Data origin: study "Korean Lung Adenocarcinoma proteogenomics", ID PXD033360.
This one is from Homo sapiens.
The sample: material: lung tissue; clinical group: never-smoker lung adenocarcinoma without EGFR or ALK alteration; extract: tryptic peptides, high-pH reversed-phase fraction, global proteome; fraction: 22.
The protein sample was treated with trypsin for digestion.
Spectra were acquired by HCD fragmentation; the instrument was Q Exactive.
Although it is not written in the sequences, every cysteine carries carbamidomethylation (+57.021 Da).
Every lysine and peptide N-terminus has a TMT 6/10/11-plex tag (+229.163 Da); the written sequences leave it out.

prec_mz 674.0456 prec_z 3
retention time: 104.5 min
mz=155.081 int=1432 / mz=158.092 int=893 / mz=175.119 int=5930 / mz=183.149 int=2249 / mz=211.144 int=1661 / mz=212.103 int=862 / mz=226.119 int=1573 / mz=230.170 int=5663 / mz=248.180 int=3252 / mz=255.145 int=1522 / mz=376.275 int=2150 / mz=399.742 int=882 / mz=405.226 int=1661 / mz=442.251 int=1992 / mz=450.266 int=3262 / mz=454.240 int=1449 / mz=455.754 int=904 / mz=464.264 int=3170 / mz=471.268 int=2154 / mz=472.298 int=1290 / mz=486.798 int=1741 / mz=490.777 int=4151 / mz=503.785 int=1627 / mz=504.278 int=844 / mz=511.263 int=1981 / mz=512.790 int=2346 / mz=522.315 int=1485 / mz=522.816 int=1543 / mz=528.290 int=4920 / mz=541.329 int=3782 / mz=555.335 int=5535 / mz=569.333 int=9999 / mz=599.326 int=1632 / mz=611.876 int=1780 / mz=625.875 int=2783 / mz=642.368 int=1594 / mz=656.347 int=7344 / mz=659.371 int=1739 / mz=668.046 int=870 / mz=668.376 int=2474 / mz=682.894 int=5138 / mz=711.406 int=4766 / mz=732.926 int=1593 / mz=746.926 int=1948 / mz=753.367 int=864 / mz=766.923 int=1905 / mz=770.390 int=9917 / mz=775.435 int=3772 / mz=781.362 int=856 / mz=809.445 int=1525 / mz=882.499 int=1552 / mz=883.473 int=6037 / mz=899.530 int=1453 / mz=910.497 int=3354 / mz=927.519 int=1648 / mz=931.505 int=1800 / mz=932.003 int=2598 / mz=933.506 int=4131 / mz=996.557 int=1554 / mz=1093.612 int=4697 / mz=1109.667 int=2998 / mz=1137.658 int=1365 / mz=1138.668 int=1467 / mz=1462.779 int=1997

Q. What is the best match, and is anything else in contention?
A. TARPGGGTPLLNGAGPGAAR, 99%

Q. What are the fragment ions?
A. b10^2+ (569.333); y9 (770.390); y8 (656.347); y10 (883.473); y1 (175.119); cleaved tag (230.170); b12^2+ (682.894); y6 (528.290); b13^2+ (711.406); y12 (1093.612); b3-NH3 (541.329); b15^2+ (775.435); b8-NH3 (910.497); b8^2+ (464.264); a10 (1109.667); b11^2+ (625.875); precursor-NH3^3+ (668.376); b9^2+ (512.790); internal-PL-CO (183.149); y5 (471.268); y17 (1462.779); y6-NH3 (511.263); b14^2+ (746.926); b15-NH3^2+ (766.923); internal-PL (211.144); b7-NH3^2+ (405.226); b8 (927.519); y7 (599.326); b9-H2O^2+ (503.785); internal-AGP (226.119); y11 (996.557); b7-NH3 (809.445); b10 isotope (1138.668); a8 (899.530); y5-NH3 (454.240); internal-PG (155.081); b10 (1137.658); b8-NH3^2+ (455.754); y1-NH3 (158.092); precursor-H2O^3+ (668.046); y9-NH3 (753.367); internal-PGG (212.103); b9-NH3^2+ (504.278)

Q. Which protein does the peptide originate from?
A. H(+)/Cl(-) exchange transporter 7 (CLCN7, P51798), residues 27 to 46.

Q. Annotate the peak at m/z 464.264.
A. Assignment for m/z 464.264: b8^2+, i.e. the first 8 residues (TARPGGGT), charge 2+.

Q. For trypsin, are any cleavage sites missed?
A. None present.